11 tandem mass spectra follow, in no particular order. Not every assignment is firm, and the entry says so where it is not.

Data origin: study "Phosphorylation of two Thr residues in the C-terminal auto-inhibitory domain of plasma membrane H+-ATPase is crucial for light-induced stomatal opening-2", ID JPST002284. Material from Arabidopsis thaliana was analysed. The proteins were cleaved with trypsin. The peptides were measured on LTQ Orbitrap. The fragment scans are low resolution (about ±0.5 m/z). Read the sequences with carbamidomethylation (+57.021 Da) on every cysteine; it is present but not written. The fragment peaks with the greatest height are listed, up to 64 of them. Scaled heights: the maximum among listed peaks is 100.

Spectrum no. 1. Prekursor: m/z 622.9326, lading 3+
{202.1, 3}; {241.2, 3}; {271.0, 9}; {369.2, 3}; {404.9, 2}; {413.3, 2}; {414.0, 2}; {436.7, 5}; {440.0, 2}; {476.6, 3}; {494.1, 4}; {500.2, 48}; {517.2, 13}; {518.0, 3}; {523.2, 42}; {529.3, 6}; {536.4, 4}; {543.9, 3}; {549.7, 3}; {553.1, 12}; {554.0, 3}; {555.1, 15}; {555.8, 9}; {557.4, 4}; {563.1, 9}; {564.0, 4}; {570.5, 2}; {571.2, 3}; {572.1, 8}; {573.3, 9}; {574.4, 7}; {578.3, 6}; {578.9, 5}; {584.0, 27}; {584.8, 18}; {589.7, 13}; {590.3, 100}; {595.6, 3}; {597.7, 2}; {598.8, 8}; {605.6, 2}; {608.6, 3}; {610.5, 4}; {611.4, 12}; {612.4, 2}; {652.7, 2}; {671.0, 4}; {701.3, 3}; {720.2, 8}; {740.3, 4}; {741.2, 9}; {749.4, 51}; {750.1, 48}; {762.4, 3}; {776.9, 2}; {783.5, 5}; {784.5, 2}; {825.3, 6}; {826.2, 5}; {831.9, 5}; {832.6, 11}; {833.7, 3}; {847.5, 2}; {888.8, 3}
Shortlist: no peptide assigned

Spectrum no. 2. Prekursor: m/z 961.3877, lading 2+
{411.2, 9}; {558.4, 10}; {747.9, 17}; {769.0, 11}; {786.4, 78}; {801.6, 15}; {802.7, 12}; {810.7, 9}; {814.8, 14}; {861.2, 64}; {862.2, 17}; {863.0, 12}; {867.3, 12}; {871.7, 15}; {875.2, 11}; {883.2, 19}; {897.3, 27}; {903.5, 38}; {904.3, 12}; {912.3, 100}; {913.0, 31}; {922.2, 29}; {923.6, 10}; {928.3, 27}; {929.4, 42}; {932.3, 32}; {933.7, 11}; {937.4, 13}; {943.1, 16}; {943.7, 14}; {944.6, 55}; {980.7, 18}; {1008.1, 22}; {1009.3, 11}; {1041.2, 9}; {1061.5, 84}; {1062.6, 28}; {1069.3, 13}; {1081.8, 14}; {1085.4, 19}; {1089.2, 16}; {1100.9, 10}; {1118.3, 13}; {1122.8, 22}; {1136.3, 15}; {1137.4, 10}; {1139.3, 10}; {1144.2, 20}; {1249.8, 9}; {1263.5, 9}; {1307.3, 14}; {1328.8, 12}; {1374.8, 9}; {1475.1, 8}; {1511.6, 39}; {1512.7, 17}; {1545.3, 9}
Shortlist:
1) [Acetyl]-MEESNDIFQNNFS[Phospho]PK | 85%
2) another sequence or form | 15%
Molecular formula: C79H117N20O32PS | Share of listed intensity explained: 45% | Residues the ladder does not order: M1-D6, S13-K15
Labelled peaks: 411.2 = y3 | 558.4 = y4 | 786.4 = y6 | 1061.5 = y8 | 747.9 = b6 | 861.2 = b7 | 1008.1 = b8 | 1136.3 = b9 | 1511.6 = b12 | 897.3 = y7-NH3 | 1118.3 = b9-H2O | 912.3 = precursor-H3PO4 2+ | 862.2 = b7 13C | 1009.3 = b8 13C | 1062.6 = y8 13C | 1137.4 = b9 13C | 1512.7 = b12 13C

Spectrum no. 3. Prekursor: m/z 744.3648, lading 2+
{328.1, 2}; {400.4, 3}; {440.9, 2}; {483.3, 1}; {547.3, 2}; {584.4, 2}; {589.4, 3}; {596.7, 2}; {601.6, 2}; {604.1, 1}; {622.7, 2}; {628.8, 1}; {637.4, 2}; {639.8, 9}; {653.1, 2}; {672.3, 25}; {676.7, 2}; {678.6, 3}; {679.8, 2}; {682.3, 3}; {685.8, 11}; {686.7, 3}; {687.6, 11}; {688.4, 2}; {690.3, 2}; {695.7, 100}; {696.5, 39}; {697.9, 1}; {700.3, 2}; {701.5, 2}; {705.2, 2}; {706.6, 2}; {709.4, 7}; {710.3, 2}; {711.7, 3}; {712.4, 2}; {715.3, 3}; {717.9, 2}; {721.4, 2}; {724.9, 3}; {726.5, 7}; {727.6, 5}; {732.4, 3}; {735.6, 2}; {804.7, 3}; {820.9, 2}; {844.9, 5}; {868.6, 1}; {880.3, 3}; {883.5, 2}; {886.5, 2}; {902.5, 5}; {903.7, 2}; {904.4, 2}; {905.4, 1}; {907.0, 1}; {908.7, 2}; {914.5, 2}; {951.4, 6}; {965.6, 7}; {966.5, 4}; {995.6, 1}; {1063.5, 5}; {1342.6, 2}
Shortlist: unidentified

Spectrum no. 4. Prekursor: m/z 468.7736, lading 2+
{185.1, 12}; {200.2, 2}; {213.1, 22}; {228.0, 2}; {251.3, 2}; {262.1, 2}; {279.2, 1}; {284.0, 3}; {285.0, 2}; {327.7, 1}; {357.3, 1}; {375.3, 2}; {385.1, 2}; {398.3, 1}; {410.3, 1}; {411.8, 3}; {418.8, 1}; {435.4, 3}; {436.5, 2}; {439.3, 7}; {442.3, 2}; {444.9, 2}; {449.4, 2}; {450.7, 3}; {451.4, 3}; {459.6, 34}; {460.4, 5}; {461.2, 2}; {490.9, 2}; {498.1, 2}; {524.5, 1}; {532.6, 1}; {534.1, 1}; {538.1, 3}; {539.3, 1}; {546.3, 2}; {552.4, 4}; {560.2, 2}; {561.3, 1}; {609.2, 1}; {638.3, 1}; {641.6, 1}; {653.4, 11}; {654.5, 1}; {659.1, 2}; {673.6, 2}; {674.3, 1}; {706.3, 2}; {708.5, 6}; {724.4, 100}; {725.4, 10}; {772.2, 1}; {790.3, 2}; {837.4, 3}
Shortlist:
1) VLATLYEK | 90%
Molecular formula: C44H73N9O13 | Share of listed intensity explained: 72% | Residues the ladder does not order: Y6-K8
Labelled peaks: 439.3 = y3 | 552.4 = y4 | 653.4 = y5 | 724.4 = y6 | 837.4 = y7 | 213.1 = b2 | 284.0 = b3 | 706.3 = y6-H2O | 185.1 = a2 | 459.6 = precursor-H2O 2+ | 654.5 = y5 13C | 725.4 = y6 13C

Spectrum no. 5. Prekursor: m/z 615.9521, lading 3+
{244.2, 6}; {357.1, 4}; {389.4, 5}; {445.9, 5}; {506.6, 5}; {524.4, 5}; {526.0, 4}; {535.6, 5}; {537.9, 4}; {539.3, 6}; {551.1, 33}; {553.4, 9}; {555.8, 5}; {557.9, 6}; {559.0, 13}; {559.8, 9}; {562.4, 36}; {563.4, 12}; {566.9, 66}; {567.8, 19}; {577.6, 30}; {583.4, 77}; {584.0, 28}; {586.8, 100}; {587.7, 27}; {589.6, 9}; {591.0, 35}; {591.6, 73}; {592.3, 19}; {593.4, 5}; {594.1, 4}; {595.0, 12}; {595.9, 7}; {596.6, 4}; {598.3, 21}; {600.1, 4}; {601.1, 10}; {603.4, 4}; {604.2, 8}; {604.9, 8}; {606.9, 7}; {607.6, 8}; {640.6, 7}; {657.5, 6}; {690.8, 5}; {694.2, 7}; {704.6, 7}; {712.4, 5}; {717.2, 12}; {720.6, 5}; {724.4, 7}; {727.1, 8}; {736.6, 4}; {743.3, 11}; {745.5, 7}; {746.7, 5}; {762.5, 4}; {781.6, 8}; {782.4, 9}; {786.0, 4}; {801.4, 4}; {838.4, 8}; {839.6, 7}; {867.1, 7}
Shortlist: unidentified

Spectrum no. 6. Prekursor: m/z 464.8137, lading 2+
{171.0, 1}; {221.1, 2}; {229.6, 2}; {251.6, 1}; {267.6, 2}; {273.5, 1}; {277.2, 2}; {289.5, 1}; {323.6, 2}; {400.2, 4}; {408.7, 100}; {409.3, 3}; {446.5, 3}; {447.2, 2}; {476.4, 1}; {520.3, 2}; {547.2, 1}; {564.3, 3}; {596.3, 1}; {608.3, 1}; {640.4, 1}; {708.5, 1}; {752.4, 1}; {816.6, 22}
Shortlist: no reliable match

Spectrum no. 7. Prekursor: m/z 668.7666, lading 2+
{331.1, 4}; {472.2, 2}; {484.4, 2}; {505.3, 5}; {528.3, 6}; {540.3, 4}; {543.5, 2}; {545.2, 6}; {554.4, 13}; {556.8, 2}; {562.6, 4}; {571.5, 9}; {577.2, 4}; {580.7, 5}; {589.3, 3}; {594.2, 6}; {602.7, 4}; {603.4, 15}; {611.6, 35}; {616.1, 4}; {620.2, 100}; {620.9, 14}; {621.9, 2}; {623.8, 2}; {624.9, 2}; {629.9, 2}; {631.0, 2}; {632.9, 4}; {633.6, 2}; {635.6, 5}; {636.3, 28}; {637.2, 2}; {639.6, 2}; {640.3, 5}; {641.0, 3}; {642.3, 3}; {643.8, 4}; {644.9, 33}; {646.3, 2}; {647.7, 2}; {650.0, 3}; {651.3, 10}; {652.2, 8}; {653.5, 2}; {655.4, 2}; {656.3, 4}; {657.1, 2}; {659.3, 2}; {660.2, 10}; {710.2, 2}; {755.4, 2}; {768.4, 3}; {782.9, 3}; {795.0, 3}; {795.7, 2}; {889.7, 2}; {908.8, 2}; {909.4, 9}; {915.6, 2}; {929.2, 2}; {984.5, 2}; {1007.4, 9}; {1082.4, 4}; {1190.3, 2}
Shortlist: unknown

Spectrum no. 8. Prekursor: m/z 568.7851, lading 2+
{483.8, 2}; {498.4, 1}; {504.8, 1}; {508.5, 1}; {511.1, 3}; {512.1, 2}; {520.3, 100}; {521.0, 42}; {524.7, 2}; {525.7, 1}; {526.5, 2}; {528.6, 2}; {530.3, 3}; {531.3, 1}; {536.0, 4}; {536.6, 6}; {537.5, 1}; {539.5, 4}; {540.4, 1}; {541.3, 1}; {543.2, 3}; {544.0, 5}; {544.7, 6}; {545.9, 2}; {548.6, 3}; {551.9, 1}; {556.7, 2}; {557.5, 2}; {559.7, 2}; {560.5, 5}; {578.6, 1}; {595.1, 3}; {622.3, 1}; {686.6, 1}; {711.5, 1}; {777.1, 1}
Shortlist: no reliable match

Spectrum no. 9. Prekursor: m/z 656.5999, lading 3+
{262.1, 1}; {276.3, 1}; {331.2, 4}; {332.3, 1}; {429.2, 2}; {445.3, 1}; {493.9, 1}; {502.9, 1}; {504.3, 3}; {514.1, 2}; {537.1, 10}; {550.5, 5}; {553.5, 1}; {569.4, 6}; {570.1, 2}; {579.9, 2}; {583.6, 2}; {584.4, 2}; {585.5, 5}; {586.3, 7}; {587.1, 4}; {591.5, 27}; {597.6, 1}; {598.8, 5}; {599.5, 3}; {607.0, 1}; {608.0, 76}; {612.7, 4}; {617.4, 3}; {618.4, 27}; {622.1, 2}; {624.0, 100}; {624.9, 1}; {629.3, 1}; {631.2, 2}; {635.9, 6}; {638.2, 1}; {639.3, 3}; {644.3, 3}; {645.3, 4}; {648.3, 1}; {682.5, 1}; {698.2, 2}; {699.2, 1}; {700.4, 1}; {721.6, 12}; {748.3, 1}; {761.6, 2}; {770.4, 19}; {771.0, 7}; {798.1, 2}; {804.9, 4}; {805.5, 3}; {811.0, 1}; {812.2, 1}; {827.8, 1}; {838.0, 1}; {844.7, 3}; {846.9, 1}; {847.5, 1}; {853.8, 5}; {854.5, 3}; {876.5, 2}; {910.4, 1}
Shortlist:
1) NFS[Phospho]PGDVS[Phospho]DREAKETR | 95%
Molecular formula: C74H120N24O35P2 | Share of listed intensity explained: 48% | Residues the ladder does not order: N1-F2, P4-D6, V7-R10, E11-R16
Labelled peaks: 635.9 = y10 2+ | 770.4 = y13 2+ | 853.8 = y14 2+ | 429.2 = b3 | 698.2 = b6 | 618.4 = b10 2+ | 644.3 = y11-H3PO4 2+ | 804.9 = y14-H3PO4 2+ | 331.2 = b3-H3PO4 | 569.4 = b10-H3PO4 2+ | 537.1 = y9-H3PO4 2+ or y14-H3PO4 3+ | 721.6 = y13-H3PO4 2+ or y12 2+ | 624.0 = precursor-H3PO4 3+

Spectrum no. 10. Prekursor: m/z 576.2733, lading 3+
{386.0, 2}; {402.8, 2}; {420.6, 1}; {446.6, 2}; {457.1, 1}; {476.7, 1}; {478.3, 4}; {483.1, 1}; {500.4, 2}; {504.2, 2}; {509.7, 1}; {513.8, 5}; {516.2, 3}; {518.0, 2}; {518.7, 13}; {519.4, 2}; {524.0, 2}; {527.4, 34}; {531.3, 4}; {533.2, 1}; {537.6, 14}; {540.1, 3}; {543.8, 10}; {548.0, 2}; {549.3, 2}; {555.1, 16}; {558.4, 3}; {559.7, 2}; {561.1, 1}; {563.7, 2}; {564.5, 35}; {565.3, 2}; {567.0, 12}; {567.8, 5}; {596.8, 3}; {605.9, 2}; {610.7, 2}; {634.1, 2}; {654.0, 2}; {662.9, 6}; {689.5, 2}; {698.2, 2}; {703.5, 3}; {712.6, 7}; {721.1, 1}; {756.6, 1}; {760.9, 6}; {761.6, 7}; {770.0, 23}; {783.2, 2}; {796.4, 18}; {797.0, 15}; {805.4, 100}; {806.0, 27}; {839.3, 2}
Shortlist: unassigned

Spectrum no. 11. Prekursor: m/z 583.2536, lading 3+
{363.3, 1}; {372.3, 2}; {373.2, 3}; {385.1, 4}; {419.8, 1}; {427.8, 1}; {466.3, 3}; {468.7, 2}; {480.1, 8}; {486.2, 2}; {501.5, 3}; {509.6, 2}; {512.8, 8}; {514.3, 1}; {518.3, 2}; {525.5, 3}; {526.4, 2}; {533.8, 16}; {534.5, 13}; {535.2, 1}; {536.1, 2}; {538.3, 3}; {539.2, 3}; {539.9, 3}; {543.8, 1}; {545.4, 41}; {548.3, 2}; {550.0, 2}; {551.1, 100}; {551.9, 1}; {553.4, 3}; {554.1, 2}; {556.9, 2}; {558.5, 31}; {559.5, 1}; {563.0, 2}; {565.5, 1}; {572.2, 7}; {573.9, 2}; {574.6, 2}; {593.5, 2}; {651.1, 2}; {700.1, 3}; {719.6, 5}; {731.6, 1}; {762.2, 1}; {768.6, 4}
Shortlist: none found